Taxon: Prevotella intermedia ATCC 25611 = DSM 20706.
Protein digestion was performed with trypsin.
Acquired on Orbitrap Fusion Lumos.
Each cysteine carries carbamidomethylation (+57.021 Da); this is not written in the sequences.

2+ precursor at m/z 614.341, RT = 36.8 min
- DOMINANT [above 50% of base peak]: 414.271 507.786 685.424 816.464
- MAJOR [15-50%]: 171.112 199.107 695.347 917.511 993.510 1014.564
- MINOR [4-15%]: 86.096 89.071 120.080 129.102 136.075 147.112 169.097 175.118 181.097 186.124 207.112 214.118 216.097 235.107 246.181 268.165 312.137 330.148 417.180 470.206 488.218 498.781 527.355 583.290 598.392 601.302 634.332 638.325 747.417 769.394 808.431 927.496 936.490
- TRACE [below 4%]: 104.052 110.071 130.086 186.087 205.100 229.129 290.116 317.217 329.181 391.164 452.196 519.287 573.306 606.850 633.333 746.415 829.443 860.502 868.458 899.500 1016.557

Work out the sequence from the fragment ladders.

A precursor at m/z 614.341 with charge 2+ means a neutral mass of 1226.667 Da.

y-ion ladder, read starting at the C-terminus, from H2O plus a proton (19.018):
y1 147.112: +128.094 = K
y2 246.181: +99.069 = V
y3 317.217: +71.036 = A
y4 414.271: +97.054 = P
y5 527.355: +113.084 = L/I
y6 598.392: +71.037 = A
y7 685.424: +87.032 = S
y8 816.464: +131.040 = M
y9 917.511: +101.047 = T
y10 1014.564: +97.053 = P
How far from the last y ion to MH+? 213.11 = a mass that would fit G + R, or N + V

Together the steps give [213.11 Da]PTMSALPAVK, with each open stretch written as its mass. Each L may be isoleucine.

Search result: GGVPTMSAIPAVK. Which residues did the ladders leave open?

213.11 = GGV (calculated 213.111)
Whole peptide: calculated 1226.669 Da, measured 1226.667.

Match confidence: 99%
Explained peaks: 414.271 [y4], 507.786 [y10^2], 816.464 [y8], 685.424 [y7], 917.511 [y9], 199.107 [int PT], 171.112 [int AV], 1014.564 [y10], 181.097 [int PT-H2O], 147.112 [y1], 488.218 [int PTMSA], 598.392 [y6], 527.355 [y5], 601.302 [int PTMSAI], 268.165 [int PAV], 312.137 [int PTM-H2O], 129.102 [y1-H2O], 86.096 [imm. L/I], 246.181 [y2], 169.097 [int PA], 498.781 [y10-H2O^2], 214.118 [b3], 330.148 [int PTM], 417.180 [int PTMS], 186.124 [a3], 104.052 [imm. M], 317.217 [y3], 899.500 [y9-H2O], 130.086 [y1-NH3], 391.164 [int TMSA], 290.116 [int MSA]